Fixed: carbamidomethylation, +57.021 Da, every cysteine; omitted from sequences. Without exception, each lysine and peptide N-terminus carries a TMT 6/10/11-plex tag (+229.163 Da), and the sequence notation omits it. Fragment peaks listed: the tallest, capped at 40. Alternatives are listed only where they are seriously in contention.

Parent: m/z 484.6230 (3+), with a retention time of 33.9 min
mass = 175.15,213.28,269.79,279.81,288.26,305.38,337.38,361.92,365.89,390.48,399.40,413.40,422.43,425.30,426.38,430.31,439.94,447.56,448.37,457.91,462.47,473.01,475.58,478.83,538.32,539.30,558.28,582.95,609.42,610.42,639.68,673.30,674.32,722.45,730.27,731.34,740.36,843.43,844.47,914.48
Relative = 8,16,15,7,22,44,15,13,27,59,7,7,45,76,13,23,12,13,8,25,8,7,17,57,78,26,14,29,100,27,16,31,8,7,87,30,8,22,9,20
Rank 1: SLQDGLALHIR
Est. probability: 99%
Mods: only the fixed ones; Formula: C61[13C]4H111N18[15N]O18; Calculated mass: 1450.8459 Da; Matched intensity: 94%; Bonds covered: 9 of 10; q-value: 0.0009; Protein: Acetyl-CoA carboxylase 1 (ACACA, Q13085); Protein positions: 66-76; Protein's organism: Homo sapiens; Peptide ends: one end was not made by the enzyme; Order not shown by the fragments: S1-L2
Explained peaks: y1 = 175.15; y3^2+ = 213.28; y4^2+ = 269.79; b3^2+ = 279.81; y2 = 288.26; y5^2+ = 305.38; b4^2+ = 337.38; y6^2+ = 361.92; b5^2+ = 365.89; y7^2+ = 390.48; b6-18^2+ = 413.40; b6^2+ = 422.43; y3 = 425.30; y3 M+1 = 426.38; b2 = 430.31; y8^2+ = 447.56; b7^2+ = 457.91; p-18^3+ = 478.83; y4 = 538.32; y4 M+1 = 539.30; b3 = 558.28; b9^2+ = 582.95; y5 = 609.42; y5 M+1 = 610.42; b10^2+ = 639.68; b4 = 673.30; b4 M+1 = 674.32; y6 = 722.45; b5 = 730.27; b5 M+1 = 731.34; b6 = 843.43; b6 M+1 = 844.47; b7 = 914.48

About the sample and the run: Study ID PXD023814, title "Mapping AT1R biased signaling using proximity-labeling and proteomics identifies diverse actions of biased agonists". The biological source of the sample is Homo sapiens. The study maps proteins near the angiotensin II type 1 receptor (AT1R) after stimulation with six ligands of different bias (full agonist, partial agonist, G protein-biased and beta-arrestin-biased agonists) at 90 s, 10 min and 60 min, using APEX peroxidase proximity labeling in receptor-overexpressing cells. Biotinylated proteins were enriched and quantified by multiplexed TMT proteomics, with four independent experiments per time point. Recorded for this sample: material: cells (streptavidin-enriched proximity-labeled proteins); genotype: doxycycline-inducible AT1R-APEX overexpression; extract: biotin-streptavidin enrichment; method: TMT multiplexed labeling, Orbitrap. Digestion enzyme: trypsin. The data were collected using CID fragmentation. Low-resolution MS/MS; allow 0.5 m/z on fragment masses.